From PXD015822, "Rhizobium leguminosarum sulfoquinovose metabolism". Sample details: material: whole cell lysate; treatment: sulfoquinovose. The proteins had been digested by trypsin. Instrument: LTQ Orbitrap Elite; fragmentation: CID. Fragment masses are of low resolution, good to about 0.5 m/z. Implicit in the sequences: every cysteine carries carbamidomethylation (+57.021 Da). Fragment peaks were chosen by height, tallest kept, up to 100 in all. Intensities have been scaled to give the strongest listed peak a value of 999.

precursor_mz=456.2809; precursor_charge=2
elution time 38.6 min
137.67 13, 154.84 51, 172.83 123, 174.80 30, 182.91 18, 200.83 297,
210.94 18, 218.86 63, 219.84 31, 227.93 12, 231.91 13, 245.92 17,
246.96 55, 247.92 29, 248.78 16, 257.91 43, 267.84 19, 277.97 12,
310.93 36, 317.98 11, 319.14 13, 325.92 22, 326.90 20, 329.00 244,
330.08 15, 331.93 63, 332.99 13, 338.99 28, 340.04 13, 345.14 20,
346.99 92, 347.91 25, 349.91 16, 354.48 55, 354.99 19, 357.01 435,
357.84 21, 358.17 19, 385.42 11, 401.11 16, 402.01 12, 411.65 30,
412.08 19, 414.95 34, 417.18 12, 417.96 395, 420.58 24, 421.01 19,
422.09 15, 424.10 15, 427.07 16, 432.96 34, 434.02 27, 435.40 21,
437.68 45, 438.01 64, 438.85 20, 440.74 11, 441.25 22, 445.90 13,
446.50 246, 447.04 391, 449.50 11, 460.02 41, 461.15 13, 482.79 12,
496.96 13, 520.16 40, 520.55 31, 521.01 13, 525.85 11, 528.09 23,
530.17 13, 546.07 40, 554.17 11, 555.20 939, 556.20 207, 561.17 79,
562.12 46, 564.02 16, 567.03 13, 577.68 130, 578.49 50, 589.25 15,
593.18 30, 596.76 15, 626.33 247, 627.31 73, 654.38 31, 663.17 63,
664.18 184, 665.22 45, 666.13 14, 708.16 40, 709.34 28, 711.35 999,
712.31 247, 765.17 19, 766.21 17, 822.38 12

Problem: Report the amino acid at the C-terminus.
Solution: That is lysine (K).

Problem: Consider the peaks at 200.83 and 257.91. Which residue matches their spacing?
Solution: Delta = 57.08; match: glycine (G) (residue mass 57.02).

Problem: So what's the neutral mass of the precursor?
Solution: (m/z − 1.00728) × 2 = 910.547 Da.

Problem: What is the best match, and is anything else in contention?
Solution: AEGVPIVVK
Confidence: near certain
Could also be: none

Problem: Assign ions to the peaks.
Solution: {"711.35": "y7", "555.20": "y5", "357.01": "b4", "447.04": "precursor-H2O 2+", "200.83": "b2", "712.31": "y7 iso1", "329.00": "a4", "556.20": "y5 iso1", "172.83": "a2", "257.91": "b3", "654.38": "y6", "338.99": "b4-H2O", "441.25": "y4-NH3", "357.84": "b4 iso1"}

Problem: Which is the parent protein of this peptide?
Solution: Phosphoribosylamine--glycine ligase (purD, A0A7Y2W811, Rhizobium laguerreae), residues 135 to 143 (other genes whose proteins hold it: 1).

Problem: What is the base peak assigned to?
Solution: m/z 711.35 is due to y7, that is, the last 7 residues (GVPIVVK), charge 1+.

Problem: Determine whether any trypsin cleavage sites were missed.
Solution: There are none.